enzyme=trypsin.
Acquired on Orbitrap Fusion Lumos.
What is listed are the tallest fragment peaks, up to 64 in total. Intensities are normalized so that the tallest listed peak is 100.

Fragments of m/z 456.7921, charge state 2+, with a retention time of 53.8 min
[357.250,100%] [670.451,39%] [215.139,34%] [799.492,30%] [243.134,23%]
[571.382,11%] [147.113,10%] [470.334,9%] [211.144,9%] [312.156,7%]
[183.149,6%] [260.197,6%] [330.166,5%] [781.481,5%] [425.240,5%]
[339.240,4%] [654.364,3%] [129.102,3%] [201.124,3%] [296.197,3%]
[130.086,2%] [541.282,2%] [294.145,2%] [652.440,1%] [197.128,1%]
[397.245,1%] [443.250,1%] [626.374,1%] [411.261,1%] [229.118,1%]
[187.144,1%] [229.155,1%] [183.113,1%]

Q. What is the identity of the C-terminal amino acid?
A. Lysine, K.

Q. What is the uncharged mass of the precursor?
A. 911.570 Da, from (m/z − 1.00728) × 2.

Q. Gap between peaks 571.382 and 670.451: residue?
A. The match is valine (V): gap 99.069, residue mass 99.068.

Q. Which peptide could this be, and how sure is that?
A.
1. IEVTIPLK (prob. 99%)

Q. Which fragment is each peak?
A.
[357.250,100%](y3) [670.451,39%](y6) [215.139,34%](a2) [799.492,30%](y7) [243.134,23%](b2)
[571.382,11%](y5) [147.113,10%](y1) [470.334,9%](y4) [211.144,9%](internal IP) [312.156,7%](internal EVT-H2O)
[183.149,6%](internal IP-CO) [260.197,6%](y2) [330.166,5%](internal EVT) [781.481,5%](y7-H2O) [425.240,5%](b4-H2O)
[339.240,4%](y3-H2O) [654.364,3%](unknown) [129.102,3%](y1-H2O) [201.124,3%](internal VT) [296.197,3%](unknown)
[130.086,2%](y1-NH3) [541.282,2%](unknown) [294.145,2%](unknown) [652.440,1%](y6-H2O) [197.128,1%](unknown)
[397.245,1%](unknown) [443.250,1%](b4) [626.374,1%](unknown) [411.261,1%](internal VTIP) [229.118,1%](internal EV)
[187.144,1%](unknown) [229.155,1%](unknown) [183.113,1%](internal VT-H2O)

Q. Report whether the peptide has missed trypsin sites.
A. There are none.